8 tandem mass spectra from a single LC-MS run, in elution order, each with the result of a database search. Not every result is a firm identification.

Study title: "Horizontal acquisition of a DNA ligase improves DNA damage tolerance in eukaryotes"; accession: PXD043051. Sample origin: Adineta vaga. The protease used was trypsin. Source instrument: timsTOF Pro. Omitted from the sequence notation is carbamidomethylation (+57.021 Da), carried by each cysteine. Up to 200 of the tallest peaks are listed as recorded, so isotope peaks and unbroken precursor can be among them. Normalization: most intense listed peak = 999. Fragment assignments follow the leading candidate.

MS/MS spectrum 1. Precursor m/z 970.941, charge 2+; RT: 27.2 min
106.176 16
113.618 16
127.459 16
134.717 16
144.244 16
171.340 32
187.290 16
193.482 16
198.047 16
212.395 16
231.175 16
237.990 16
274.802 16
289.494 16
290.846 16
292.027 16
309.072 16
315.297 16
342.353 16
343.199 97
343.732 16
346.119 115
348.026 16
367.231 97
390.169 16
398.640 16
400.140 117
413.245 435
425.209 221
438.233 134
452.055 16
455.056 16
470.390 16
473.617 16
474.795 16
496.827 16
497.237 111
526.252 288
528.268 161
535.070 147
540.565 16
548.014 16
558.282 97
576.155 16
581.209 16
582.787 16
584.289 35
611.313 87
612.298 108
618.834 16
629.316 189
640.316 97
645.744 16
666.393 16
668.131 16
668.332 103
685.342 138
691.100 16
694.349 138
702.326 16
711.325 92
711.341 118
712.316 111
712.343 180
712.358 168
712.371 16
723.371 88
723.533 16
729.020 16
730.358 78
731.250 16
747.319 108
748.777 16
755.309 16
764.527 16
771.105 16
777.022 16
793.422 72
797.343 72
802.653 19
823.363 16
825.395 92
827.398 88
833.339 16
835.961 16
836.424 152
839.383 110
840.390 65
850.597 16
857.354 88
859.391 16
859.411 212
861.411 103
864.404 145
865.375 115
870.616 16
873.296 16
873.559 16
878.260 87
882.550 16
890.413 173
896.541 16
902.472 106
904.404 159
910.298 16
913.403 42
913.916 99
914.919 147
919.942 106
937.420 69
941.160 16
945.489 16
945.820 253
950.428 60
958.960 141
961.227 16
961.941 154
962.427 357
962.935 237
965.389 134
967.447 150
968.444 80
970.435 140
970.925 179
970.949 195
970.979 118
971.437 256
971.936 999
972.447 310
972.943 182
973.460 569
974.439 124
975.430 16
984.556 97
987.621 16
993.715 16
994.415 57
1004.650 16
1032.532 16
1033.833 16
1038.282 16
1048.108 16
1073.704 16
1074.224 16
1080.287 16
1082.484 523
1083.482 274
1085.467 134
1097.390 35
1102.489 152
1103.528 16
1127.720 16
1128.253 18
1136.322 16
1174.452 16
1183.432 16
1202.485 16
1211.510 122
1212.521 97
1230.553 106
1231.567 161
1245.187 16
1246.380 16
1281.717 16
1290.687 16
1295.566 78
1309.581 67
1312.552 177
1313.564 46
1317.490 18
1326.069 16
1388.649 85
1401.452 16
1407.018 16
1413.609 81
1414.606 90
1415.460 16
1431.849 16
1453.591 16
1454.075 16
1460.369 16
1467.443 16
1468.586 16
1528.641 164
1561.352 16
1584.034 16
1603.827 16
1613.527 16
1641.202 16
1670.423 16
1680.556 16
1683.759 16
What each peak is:
  1082.48 y(9)
  413.25 b(4)
  962.43 parent-17^2
  526.25 y(4)
  1083.48 y(9) M+1
  962.94 parent-17^2 M+1
  425.21 y(3)
  859.41 b(8)
  629.32 b(6)
  1312.55 y(11)
  712.36 b(7)-18
  1528.64 y(13)
  528.27 b(5)
  1231.57 b(11) M+1
  961.94 parent-18^2
  1102.49 b(10)
  967.45 y(8)
  1085.47 b(10)-17
  974.44 b(9)
  1211.51 y(10)
  839.38 y(7)
  1230.55 b(11)
  1212.52 y(10) M+1
  711.33 y(6)
  1414.61 y(12) M+1
  611.31 b(6)-18
  1413.61 y(12)
  968.44 y(8) M+1
  730.36 b(7)
  1295.57 y(11)-17
  840.39 y(7) M+1
  950.43 y(8)-17
  1313.56 y(11) M+1
Assignment: IVEADTTEN(+0.98)QQNATYDK, probability 98%

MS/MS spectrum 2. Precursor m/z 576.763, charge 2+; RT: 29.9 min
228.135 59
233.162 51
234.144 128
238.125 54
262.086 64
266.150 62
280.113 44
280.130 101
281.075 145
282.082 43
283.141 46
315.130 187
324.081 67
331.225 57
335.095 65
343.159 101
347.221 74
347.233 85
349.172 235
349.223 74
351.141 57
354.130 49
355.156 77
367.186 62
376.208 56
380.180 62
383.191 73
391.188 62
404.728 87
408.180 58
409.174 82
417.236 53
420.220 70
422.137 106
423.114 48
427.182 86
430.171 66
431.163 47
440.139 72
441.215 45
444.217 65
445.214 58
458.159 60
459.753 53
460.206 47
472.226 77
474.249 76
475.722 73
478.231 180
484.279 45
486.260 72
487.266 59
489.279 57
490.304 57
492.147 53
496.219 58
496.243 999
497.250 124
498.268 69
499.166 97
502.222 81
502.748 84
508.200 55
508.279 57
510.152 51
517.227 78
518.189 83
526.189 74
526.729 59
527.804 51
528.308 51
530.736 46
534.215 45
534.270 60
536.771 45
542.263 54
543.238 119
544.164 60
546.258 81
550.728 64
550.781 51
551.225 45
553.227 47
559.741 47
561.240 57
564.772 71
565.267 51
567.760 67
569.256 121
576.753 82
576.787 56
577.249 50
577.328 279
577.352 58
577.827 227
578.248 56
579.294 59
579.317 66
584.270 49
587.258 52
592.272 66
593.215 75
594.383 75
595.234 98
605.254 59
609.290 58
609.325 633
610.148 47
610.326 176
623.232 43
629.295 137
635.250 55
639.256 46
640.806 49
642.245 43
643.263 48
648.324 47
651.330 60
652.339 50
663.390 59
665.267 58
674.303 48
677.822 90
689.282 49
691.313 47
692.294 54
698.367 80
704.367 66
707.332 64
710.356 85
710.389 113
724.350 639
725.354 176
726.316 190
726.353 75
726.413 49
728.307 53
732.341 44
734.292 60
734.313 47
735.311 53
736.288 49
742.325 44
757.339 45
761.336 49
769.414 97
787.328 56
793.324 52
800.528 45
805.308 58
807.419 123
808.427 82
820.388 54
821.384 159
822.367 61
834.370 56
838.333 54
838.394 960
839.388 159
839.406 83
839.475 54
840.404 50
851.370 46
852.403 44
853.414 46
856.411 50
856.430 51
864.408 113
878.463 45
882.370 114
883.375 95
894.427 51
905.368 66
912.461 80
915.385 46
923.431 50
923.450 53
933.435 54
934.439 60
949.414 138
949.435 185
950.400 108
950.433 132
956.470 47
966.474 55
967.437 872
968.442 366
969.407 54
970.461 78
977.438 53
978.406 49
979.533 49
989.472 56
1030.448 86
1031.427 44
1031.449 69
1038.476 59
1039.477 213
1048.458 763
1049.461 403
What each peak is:
  496.24 y(4)
  838.39 y(7)
  967.44 y(8)
  724.35 y(6)
  609.33 y(5)
  968.44 y(8) M+1
  349.17 y(3)
  315.13 b(3)
  949.44 y(8)-18
  478.23 y(4)-18
  610.33 y(5) M+1
  725.35 y(6) M+1
  950.43 y(8)-18 M+1
  234.14 y(2)
  497.25 y(4) M+1
  950.40 y(8)-17
  343.16 int. NDI
  726.35 y(6) M+2
  526.19 b(5)-18
  567.76 parent-18^2
  707.33 y(6)-17
  1038.48 y(9)
  787.33 b(7)-17
  820.39 y(7)-18
Assignment: NAENDIFDSK, probability 75% or anything else, probability 25%

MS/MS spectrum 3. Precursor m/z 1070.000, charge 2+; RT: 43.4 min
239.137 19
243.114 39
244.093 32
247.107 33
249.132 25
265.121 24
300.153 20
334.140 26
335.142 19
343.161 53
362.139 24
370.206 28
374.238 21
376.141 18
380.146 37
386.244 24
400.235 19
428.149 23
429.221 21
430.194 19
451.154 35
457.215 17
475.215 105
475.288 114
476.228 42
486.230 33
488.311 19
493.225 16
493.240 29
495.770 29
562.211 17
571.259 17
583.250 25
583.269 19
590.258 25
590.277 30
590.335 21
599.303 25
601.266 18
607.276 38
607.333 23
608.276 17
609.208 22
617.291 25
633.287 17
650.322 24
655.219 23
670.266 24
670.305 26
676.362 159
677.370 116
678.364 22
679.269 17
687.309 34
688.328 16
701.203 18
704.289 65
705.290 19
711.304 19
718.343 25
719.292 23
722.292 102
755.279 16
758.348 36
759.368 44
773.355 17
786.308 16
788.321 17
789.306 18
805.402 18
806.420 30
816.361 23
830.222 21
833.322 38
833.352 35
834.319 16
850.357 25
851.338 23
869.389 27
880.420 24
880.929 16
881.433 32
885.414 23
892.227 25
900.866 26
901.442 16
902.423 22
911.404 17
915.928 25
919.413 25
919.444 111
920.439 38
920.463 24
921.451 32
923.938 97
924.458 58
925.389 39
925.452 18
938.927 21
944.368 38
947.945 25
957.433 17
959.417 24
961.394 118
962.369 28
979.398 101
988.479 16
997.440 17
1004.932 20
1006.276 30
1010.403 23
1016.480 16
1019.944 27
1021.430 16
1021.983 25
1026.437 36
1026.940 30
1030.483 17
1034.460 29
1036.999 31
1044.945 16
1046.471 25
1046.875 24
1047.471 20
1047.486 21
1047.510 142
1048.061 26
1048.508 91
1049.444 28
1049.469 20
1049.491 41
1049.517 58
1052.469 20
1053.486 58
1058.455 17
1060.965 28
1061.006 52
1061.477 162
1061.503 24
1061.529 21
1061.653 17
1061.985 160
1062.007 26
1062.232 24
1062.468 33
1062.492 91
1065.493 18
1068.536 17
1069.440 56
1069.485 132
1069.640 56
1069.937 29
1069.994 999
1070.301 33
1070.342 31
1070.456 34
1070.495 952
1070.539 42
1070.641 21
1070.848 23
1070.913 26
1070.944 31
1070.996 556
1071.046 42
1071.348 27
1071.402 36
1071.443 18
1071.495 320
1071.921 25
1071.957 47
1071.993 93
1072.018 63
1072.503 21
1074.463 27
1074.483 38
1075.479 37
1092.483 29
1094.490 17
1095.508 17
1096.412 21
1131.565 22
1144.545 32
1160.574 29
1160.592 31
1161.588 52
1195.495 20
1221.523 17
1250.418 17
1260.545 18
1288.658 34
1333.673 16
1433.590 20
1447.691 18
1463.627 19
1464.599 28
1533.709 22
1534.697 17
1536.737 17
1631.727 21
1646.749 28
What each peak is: nothing assigned
Assignment: unassigned

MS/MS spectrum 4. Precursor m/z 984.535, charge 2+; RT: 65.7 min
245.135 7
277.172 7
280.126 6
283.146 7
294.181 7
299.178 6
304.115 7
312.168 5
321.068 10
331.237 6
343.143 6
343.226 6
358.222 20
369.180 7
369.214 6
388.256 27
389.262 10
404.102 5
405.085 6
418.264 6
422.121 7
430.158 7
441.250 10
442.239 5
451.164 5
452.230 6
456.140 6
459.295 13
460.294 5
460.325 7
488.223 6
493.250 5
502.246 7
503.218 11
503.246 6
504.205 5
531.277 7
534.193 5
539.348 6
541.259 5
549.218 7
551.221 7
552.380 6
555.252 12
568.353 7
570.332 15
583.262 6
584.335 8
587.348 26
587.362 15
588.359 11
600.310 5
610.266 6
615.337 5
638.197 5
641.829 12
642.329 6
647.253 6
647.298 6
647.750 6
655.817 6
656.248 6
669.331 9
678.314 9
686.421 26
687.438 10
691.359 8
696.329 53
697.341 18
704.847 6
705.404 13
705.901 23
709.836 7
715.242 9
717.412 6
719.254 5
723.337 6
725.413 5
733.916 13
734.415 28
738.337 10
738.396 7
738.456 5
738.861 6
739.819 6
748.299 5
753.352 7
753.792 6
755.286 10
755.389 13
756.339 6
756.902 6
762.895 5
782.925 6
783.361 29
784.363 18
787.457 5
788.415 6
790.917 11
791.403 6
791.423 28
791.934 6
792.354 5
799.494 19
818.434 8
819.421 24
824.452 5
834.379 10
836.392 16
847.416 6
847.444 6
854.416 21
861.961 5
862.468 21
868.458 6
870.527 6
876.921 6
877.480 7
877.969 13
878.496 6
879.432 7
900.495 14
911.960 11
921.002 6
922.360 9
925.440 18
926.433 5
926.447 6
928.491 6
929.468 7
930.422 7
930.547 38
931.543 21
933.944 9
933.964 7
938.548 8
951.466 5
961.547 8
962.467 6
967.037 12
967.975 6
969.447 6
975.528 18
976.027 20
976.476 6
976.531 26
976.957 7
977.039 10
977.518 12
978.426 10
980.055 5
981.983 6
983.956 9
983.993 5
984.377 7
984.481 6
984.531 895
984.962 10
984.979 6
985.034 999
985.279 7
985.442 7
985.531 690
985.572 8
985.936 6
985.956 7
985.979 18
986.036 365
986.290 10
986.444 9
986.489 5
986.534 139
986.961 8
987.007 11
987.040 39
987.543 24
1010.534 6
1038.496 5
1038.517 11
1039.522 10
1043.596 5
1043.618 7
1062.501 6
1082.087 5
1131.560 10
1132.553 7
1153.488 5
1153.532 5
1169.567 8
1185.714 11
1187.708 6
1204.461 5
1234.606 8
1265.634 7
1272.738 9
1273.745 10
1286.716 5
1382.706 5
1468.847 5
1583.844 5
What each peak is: nothing assigned
Assignment: none found

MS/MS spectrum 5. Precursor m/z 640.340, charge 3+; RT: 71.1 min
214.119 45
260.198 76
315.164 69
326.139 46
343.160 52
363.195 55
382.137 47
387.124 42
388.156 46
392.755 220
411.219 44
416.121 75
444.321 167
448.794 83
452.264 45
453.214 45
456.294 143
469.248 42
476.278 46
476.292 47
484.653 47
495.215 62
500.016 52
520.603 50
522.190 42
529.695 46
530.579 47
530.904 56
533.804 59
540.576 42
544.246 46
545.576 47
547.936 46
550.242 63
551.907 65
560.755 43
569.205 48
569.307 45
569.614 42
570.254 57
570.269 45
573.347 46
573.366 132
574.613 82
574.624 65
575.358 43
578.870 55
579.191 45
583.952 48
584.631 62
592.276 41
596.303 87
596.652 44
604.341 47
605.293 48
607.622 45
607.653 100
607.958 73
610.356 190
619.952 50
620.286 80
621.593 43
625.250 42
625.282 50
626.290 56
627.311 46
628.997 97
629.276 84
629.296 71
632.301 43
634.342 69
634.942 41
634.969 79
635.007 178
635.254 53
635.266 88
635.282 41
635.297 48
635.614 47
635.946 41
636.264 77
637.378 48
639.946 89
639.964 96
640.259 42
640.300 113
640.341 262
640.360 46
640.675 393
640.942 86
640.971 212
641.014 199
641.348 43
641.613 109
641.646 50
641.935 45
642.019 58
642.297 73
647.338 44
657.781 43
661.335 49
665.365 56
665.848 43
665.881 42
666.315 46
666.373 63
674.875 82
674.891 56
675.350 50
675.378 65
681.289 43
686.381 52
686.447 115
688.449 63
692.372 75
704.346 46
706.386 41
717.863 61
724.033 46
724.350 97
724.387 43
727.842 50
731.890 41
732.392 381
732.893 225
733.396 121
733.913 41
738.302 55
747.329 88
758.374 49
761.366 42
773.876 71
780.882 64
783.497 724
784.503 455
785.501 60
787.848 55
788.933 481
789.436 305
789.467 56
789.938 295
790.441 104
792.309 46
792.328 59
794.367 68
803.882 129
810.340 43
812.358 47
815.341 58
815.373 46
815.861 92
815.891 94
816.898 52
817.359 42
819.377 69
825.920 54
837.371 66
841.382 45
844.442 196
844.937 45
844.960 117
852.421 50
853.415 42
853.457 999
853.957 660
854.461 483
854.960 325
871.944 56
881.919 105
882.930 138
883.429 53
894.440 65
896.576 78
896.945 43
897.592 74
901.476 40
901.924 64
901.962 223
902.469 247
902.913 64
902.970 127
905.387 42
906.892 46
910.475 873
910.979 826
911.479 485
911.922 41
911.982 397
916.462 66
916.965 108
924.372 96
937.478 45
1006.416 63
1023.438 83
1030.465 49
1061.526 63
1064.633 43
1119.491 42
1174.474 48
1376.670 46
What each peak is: nothing assigned
Assignment: none found

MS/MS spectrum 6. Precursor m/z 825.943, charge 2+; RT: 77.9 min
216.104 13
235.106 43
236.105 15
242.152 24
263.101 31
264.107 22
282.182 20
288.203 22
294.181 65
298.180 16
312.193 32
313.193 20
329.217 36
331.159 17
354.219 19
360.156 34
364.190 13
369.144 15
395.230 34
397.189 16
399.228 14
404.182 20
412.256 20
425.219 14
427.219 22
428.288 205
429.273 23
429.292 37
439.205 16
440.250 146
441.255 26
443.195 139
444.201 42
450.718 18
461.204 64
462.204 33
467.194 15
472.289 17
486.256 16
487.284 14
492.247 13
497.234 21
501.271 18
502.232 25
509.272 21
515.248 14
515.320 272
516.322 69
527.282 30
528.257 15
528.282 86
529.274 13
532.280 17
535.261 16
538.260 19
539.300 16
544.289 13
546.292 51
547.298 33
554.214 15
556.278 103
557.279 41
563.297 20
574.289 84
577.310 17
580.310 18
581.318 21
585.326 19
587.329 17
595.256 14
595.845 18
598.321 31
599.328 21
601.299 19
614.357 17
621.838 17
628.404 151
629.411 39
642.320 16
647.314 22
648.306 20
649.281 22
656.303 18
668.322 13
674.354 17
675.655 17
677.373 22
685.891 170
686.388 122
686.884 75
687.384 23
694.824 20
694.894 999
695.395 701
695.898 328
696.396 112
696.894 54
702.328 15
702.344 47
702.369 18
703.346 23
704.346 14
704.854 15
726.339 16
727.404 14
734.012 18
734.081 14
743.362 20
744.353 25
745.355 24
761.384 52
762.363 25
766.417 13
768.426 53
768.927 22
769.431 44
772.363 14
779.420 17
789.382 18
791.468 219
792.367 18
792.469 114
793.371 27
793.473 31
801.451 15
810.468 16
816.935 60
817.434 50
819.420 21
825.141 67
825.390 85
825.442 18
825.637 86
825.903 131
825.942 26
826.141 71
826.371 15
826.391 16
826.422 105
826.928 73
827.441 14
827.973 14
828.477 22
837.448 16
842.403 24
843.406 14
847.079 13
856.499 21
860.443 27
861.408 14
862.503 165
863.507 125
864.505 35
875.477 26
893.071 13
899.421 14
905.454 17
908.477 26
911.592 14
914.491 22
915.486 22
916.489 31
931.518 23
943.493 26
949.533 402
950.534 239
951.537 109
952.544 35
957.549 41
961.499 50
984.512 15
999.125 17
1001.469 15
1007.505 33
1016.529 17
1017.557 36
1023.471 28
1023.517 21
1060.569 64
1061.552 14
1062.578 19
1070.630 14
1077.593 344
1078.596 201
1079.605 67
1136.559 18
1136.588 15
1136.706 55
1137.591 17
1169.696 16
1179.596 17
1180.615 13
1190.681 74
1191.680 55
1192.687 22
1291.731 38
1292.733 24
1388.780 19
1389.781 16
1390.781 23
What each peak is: nothing assigned
Assignment: no confident match

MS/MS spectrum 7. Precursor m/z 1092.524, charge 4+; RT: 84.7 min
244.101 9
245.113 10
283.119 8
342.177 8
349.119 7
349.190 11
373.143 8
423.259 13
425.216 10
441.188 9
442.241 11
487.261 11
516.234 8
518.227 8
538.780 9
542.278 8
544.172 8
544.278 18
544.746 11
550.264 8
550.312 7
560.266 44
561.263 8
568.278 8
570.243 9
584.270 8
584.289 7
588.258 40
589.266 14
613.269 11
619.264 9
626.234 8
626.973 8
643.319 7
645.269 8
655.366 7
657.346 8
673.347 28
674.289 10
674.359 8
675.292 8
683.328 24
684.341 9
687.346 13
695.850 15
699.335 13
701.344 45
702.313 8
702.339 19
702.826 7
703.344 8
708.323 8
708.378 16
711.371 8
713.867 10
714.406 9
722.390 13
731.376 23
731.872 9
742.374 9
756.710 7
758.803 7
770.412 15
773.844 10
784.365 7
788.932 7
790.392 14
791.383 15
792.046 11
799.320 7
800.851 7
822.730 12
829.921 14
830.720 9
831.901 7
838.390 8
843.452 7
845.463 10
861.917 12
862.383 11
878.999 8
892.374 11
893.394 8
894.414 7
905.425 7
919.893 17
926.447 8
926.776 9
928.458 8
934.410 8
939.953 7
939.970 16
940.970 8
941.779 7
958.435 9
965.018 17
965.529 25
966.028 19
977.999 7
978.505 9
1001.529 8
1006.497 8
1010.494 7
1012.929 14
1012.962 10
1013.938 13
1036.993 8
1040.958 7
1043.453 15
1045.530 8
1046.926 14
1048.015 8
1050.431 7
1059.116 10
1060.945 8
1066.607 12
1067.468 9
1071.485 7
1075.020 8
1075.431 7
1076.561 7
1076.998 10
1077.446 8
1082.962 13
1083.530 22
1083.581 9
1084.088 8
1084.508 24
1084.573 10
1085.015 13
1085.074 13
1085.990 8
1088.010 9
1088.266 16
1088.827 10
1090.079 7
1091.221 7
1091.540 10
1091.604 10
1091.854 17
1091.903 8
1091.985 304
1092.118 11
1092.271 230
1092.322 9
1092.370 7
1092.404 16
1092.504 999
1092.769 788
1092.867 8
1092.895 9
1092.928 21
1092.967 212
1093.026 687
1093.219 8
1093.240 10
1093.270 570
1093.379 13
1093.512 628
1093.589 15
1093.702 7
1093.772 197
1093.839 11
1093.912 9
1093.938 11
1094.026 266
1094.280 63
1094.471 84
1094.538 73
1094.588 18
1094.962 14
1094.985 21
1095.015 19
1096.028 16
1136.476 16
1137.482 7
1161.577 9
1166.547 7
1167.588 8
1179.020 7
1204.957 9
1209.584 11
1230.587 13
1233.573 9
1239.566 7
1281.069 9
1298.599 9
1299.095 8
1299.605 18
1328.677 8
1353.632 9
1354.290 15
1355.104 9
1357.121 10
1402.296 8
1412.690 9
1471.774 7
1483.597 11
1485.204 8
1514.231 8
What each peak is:
  1092.27 parent^4
  965.53 y(8)
  731.38 b(13)^2
  1299.61 b(22)^2 M+2
  708.38 y(6)
  1088.27 parent-17^4 M+1
  695.85 b(12)^2
  770.41 b(7)
  687.35 b(12)-17^2
  423.26 y(3)
  699.34 y(12)^2
  1209.58 y(10)
  442.24 b(4)
  425.22 b(4)-17
  1298.60 b(22)^2
  538.78 y(9)-18^2
  1088.01 parent-17^4
  731.87 b(13)^2 M+1
  1299.10 b(22)^2 M+1
  1485.20 b(25)^2
  1076.56 y(9)-18
  1166.55 y(29)^3
Assignment: RVADISQVYTQEAEMRPLGCCMILFGMDEEKGPMLYK as its M+1 isotope, probability 85% or anything else, probability 15%

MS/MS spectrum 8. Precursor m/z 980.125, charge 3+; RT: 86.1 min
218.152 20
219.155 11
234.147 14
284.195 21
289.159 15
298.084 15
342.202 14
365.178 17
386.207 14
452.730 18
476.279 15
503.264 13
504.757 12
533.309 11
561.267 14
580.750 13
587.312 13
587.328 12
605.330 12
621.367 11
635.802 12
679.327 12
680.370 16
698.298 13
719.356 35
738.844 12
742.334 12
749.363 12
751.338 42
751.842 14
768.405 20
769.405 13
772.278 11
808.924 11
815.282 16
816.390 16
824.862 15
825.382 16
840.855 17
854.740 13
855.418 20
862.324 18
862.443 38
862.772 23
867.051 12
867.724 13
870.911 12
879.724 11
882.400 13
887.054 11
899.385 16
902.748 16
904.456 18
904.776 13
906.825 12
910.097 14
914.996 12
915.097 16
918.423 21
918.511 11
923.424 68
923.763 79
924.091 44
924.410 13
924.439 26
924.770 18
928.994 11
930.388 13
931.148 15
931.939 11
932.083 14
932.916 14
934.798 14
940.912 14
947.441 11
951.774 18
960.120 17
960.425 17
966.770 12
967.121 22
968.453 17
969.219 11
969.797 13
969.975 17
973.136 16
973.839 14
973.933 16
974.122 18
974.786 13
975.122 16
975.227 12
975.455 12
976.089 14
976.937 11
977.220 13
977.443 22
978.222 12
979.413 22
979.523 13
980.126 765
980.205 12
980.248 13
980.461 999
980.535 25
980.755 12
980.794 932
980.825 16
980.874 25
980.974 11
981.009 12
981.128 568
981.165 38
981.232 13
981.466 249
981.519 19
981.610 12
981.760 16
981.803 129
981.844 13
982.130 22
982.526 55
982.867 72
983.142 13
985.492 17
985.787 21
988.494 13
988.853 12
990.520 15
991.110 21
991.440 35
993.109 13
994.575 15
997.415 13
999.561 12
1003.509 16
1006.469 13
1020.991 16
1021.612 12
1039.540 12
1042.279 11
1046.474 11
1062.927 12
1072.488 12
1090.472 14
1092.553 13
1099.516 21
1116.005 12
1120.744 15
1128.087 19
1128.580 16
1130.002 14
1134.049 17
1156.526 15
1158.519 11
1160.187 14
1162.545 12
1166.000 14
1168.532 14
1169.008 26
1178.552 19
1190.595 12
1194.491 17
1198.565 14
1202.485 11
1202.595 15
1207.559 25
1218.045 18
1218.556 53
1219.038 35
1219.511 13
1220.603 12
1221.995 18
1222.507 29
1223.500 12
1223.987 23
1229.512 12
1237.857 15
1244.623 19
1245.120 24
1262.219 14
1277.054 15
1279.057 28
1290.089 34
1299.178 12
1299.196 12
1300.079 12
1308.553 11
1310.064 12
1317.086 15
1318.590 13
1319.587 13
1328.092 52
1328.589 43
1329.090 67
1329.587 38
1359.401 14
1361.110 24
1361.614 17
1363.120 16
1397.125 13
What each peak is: nothing assigned
Assignment: unassigned